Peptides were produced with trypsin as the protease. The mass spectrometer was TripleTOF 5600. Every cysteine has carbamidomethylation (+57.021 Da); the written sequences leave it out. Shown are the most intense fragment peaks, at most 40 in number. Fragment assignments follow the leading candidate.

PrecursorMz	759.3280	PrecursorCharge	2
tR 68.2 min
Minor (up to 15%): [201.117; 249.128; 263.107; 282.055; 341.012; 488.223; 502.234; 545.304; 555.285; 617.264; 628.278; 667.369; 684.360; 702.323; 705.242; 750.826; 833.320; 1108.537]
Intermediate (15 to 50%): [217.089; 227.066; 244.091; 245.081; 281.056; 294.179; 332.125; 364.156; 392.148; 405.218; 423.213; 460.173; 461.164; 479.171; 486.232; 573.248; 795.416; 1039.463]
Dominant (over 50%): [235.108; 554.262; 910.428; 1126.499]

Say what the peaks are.
294.179 is y2 +FK; 423.213 is y3 +E; 554.262 is y4 +M; 795.416 is y6 +QI; 910.428 is y7 +D; 1039.463 is y8 +E; 1126.499 is y9 +S; 245.081 is b2 +[+42.0106]-SD; 392.148 is b3 +F; 479.171 is b4 +S; 405.218 is y3-H2O; 628.278 is y10-H2O^2; 227.066 is b2-H2O; 461.164 is b4-H2O; 705.242 is b6-H2O; 364.156 is a3; 750.826 is precursor-NH3^2; 235.108 is FS internal; 244.091 is DQ internal

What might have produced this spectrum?
[+42.0106]-SDFSEDQIMEFK
Reliability: very strong

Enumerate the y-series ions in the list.
y2, y3, y4, y6, y7, y8 and y9.

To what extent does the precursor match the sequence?
The expected m/z is 759.3269, making the error +1.5 ppm.

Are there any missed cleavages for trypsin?
Zero.